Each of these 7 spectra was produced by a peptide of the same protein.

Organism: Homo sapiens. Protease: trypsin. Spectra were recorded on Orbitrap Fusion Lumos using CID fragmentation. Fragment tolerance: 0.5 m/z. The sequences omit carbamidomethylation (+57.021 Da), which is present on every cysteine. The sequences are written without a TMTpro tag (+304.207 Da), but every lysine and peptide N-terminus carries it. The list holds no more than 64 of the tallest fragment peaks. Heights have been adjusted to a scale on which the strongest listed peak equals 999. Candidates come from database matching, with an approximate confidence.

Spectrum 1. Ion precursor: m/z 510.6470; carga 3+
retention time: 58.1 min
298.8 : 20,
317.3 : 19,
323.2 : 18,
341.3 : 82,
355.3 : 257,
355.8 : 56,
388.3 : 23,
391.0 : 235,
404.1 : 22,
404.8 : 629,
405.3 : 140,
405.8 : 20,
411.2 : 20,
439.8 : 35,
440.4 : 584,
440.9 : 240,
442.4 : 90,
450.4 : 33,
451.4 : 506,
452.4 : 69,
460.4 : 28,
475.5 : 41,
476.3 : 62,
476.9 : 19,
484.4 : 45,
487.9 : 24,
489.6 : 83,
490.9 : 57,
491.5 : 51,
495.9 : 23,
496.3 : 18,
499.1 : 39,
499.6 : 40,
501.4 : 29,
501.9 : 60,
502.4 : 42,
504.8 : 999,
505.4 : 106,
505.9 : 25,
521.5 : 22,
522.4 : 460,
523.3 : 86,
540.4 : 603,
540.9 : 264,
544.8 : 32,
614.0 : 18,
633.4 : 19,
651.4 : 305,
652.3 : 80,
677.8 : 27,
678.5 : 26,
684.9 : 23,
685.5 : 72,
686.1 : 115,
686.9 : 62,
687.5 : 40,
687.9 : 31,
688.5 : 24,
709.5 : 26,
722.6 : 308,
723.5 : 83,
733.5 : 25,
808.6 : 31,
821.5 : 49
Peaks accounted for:
355.3: b4 2+
404.8: b5 2+
440.4: b6 2+
442.4: b1
451.4: y1
452.4: y1 M+1
522.4: y2
523.3: y2 M+1
540.4: b8 2+
651.4: y3
652.3: y3 M+1
709.5: b4
722.6: y4
723.5: y4 M+1
808.6: b5
821.5: y5
Rank 1: HGPLVAEAK (99%)

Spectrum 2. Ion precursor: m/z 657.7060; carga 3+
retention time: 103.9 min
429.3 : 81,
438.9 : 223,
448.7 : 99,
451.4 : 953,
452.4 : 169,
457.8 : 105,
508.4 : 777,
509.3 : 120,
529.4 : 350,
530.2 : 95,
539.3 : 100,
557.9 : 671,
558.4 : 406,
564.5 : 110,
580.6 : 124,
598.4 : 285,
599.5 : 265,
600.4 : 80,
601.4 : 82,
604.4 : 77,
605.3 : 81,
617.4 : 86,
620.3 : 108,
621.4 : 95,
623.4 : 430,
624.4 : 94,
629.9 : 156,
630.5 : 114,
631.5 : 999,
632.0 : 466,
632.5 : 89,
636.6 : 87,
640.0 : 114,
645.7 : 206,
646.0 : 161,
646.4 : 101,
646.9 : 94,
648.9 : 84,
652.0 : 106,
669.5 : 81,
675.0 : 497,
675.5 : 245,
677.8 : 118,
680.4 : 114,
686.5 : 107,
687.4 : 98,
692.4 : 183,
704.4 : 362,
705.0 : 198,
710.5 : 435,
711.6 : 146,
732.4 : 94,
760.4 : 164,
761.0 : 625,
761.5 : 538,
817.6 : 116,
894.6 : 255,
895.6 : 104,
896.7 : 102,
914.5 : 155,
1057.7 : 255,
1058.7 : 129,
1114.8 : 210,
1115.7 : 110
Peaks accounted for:
451.4: y1
452.4: y1 M+1
457.8: y6 2+
508.4: y2
509.3: y2 M+1
529.4: b6 2+
539.3: y7 2+
557.9: b7 2+
623.4: y3
624.4: y3 M+1
631.5: b8 2+
646.4: y9 2+
652.0: prec-H2O 3+
675.0: b9 2+
680.4: b3
710.5: y4
711.6: y4 M+1
732.4: b10 2+
761.0: b11 2+
894.6: b5
895.6: b5 M+1
914.5: y6
1057.7: b6
1058.7: b6 M+1
1114.8: b7
1115.7: b7 M+1
Rank 1: YLVTLYGFSDGK (99%)

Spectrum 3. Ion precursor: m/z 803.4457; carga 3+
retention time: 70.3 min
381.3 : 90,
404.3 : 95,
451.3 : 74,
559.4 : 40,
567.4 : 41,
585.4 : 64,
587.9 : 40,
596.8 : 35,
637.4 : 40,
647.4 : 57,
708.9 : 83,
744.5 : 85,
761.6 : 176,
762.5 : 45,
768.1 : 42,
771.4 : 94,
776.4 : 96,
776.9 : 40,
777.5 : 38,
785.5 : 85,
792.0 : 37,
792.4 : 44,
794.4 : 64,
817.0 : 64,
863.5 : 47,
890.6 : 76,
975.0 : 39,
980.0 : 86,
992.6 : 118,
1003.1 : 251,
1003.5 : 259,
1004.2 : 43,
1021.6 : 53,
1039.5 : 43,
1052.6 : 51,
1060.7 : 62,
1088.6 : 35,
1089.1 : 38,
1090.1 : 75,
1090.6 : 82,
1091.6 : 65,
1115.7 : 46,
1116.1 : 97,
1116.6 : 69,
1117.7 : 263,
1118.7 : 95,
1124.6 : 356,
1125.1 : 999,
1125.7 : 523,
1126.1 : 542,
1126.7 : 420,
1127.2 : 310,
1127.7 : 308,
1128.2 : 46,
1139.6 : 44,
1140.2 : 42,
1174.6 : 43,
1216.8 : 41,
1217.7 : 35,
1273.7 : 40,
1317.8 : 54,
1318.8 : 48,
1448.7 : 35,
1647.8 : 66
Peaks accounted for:
381.3: y4 2+
404.3: b1
451.3: y1
559.4: y8 2+
587.9: b9-H2O 2+
596.8: b9 2+
637.4: b10-H2O 2+
708.9: y11 2+
744.5: y4-NH3
761.6: y4
762.5: y4 M+1
776.4: b5
817.0: y13 2+
863.5: b6
890.6: y5
980.0: b17 2+
992.6: b7
1003.1: y17 2+
1060.7: y7
1091.6: b8
1117.7: y8
1118.7: y8 M+1
1174.6: b9-H2O
1216.8: y9
1217.7: y9 M+1
1273.7: b10-H2O
1317.8: y10
1318.8: y10 M+1
1647.8: b14
Rank 1: VGGEESEVTVGGLEPGRK (99%)

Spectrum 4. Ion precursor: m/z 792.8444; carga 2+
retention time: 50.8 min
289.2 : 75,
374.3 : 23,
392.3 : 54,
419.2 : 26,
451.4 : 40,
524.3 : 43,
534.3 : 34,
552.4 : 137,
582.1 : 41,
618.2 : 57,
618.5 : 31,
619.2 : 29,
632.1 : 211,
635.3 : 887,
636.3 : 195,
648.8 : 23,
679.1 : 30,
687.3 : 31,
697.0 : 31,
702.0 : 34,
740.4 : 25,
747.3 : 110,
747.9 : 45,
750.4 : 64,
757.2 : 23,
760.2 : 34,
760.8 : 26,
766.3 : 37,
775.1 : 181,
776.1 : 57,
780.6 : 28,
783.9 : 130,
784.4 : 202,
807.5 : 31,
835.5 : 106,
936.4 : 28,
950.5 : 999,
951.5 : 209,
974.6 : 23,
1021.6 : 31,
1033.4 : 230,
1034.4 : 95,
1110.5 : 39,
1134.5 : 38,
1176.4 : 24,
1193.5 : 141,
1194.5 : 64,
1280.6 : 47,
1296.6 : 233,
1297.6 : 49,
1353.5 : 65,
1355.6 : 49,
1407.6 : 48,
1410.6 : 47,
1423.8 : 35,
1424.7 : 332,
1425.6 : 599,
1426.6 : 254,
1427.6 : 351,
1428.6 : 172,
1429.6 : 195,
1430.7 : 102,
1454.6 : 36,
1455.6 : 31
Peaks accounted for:
289.2: y3
392.3: b1
524.3: a2
534.3: b2-H2O
552.4: b2
635.3: y6
636.3: y6 M+1
750.4: y7
783.9: prec-H2O 2+
807.5: a4
835.5: b4
936.4: y8
950.5: b5
951.5: b5 M+1
1033.4: y9
1034.4: y9 M+1
1110.5: b6
1176.4: y10-NH3
1193.5: y10
1194.5: y10 M+1
1296.6: b8
1297.6: b8 M+1
1353.5: b9
1410.6: b10
Rank 1: SCPWDCGEGGR (99%)

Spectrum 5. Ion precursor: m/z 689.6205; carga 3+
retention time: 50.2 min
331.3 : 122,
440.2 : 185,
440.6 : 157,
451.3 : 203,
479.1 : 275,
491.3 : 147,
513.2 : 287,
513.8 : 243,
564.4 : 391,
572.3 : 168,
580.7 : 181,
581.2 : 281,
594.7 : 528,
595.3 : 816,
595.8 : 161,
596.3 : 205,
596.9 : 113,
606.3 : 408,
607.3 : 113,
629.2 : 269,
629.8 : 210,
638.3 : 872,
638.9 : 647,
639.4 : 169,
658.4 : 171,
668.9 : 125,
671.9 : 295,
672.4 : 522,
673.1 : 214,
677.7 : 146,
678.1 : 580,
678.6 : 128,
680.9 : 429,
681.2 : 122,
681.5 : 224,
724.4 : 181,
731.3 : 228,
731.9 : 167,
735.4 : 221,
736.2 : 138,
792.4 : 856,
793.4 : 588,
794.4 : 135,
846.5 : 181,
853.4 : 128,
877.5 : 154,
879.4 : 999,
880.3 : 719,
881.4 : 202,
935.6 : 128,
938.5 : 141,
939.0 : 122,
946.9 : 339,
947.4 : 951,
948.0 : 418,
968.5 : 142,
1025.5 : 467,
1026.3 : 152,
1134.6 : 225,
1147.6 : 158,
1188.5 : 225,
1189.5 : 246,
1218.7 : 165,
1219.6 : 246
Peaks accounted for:
331.3: y3
440.2: y8 2+
491.3: y4
564.4: b2
594.7: b7 2+
606.3: y5
607.3: y5 M+1
638.3: b8 2+
672.4: y12 2+
724.4: b3
731.3: b10 2+
735.4: y6
736.2: y6 M+1
792.4: y7
853.4: b4
879.4: y8
880.3: y8 M+1
946.9: b14 2+
968.5: b5
1025.5: b6
1026.3: b6 M+1
1188.5: b7
Rank 1: CVCEDGYSGEDCGVR (99%)

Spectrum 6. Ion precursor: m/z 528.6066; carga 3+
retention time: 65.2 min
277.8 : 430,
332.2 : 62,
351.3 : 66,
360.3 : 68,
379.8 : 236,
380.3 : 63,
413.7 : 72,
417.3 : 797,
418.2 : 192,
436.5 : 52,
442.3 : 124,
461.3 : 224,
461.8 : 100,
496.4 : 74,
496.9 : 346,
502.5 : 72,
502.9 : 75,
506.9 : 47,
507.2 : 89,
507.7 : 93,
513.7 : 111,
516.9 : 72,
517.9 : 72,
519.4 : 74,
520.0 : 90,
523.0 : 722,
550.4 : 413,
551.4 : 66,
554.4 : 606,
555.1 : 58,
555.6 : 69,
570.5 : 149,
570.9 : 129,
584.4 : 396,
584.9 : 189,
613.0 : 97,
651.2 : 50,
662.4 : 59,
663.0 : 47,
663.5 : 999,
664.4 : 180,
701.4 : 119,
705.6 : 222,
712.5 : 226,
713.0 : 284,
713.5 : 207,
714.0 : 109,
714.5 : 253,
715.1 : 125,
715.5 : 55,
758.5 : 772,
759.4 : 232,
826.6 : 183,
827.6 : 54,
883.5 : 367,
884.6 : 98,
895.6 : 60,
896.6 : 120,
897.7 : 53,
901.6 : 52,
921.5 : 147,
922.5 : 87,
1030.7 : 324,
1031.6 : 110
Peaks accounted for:
277.8: y5 2+
351.3: y6 2+
360.3: y3
379.8: y7 2+
417.3: y4
418.2: y4 M+1
436.5: b1
442.3: b5 2+
461.3: y8 2+
506.9: b6-H2O 2+
517.9: y9 2+
523.0: prec-H2O 3+
550.4: b2
551.4: b2 M+1
554.4: y5
584.4: b7 2+
613.0: b8 2+
663.5: b3
664.4: b3 M+1
701.4: y6
705.6: b10 2+
758.5: y7
759.4: y7 M+1
826.6: b4
827.6: b4 M+1
883.5: b5
884.6: b5 M+1
921.5: y8
922.5: y8 M+1
1030.7: b6
1031.6: b6 M+1
Rank 1: MNLYGFHGGQR (99%)

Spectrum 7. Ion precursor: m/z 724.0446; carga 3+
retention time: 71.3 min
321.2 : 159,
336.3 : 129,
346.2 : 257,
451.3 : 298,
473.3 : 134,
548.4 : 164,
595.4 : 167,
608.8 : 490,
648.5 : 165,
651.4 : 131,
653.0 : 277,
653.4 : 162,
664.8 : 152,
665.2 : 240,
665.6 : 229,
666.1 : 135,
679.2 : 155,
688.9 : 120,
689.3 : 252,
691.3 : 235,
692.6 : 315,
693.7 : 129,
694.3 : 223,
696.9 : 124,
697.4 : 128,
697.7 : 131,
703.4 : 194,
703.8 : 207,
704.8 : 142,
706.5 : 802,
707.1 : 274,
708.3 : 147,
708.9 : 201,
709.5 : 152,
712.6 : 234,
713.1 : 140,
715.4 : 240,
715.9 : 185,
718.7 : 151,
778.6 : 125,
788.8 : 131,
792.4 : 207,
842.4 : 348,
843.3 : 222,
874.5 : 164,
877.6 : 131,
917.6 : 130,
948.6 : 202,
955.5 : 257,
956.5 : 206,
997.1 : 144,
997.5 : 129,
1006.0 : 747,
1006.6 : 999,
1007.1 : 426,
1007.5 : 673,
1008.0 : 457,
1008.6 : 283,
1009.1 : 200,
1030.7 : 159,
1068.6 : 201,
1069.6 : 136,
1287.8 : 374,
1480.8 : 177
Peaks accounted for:
321.2: y2-NH3
346.2: b3 2+
548.4: a2
595.4: y5
608.8: b8 2+
665.2: b9 2+
691.3: b3
708.9: b10 2+
788.8: b11 2+ or y14-H2O 2+
842.4: y7
843.3: y7 M+1
874.5: a5
955.5: y8
1068.6: y9
1069.6: y9 M+1
Rank 1: DRDPNSLLISCAVSYR (98%)

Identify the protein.
Tenascin-X (TNXB, P22105).